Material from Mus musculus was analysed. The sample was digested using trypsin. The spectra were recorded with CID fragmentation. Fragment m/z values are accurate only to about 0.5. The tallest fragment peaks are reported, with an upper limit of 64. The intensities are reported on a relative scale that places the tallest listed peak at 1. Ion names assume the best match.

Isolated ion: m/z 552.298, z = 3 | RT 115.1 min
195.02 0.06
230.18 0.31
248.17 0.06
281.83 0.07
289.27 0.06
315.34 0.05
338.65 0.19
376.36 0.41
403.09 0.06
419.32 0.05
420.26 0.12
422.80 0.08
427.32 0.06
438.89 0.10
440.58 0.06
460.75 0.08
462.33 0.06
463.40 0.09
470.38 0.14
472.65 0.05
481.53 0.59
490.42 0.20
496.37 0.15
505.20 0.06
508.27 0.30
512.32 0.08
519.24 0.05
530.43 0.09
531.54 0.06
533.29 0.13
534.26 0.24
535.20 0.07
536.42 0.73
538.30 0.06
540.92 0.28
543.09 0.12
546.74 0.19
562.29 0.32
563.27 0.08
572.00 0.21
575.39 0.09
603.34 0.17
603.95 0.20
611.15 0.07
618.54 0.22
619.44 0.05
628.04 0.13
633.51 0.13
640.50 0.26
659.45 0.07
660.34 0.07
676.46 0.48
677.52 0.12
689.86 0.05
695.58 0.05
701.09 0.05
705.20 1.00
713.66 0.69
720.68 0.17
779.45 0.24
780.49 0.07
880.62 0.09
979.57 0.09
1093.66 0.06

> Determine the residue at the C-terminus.
Lysine, symbol K.

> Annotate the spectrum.
y1 = 376.36, y2 = 562.29, y2 2+ = 281.83, y3 = 676.46, y5 2+ = 438.89, y6 2+ = 512.32, y7 2+ = 540.92, y10 2+ = 713.66, b2 = 230.18, b5 = 575.39, b7 = 779.45, b8 = 880.62, b9 = 979.57, b9 2+ = 490.42, b10 = 1093.66, b11 2+ = 640.50, y3-NH3 = 659.45, b9-H2O 2+ = 481.53, b10-H2O 2+ = 538.30, y2 isotope = 563.27, y3 isotope = 677.52, b7 isotope = 780.49

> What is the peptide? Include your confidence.
#1 TQPTFGFTVNWK[TMT6plex] (99%)

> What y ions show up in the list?
y1, y2, y3, y5, y6, y7 and y10.

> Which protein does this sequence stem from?
Avidin (AVD, P02701, Gallus gallus), residues 84 to 95.